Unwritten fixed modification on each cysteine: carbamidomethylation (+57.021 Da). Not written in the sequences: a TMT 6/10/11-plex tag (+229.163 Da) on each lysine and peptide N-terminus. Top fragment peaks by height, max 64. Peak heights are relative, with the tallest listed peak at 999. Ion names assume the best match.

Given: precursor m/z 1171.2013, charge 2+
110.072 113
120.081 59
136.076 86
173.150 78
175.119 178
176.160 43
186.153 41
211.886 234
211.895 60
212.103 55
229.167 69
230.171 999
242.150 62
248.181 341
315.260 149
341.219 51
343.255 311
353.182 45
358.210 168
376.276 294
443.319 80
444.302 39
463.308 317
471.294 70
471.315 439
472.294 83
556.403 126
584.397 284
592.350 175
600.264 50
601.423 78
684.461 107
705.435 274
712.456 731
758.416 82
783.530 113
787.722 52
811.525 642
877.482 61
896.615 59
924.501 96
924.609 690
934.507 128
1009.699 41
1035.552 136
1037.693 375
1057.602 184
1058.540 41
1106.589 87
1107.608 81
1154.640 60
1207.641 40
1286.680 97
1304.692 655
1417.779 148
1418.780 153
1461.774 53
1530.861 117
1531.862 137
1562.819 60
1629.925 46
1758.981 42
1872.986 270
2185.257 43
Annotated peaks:
mz,ion
376.276,y1
463.308,y2
592.350,y3
705.435,y4
877.482,y6
934.507,y7
1035.552,y8
1106.589,y9
1207.641,y10
1304.692,y11
1417.779,y12
1530.861,y13
1629.925,y14
343.255,b1
471.315,b2
584.397,b3
712.456,b4
811.525,b5
924.609,b6
1037.693,b7
1286.680,y11-H2O
315.260,a1
443.319,a2
556.403,a3
684.461,a4
783.530,a5
896.615,a6
1009.699,a7
242.150,int QL
341.219,int LQV
230.171,whole tag
1418.780,y12+i
1531.862,y13+i
Leading candidate: LQLQVLLPTATGGDIESK, 0.90
Mods: only the fixed ones
Elemental formula: C99[13C]8H183N23[15N]2O32
Precursor mass error: +9.0 ppm
Explained intensity: 73%
Backbone bonds with an ion: 16 of 17
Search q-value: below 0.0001
Protein: Metallo-beta-lactamase domain-containing protein (Synpcc7942_0805, Q31Q32)
Organism: Synechococcus elongatus
Residues the ladder does not order: G13-D14

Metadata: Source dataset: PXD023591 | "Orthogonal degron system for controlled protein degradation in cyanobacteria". organism=Synechococcus elongatus PCC 7942 = FACHB-805. Recorded for this sample: strain: PCC 7942; method: TMT labelling, nanoLC-MS/MS Q Exactive HF-X, HCD DDA; mixed conditions: uninduced, 2 h induced, 4 h induced degron system (3 replicates each). Proteolytic enzyme: trypsin.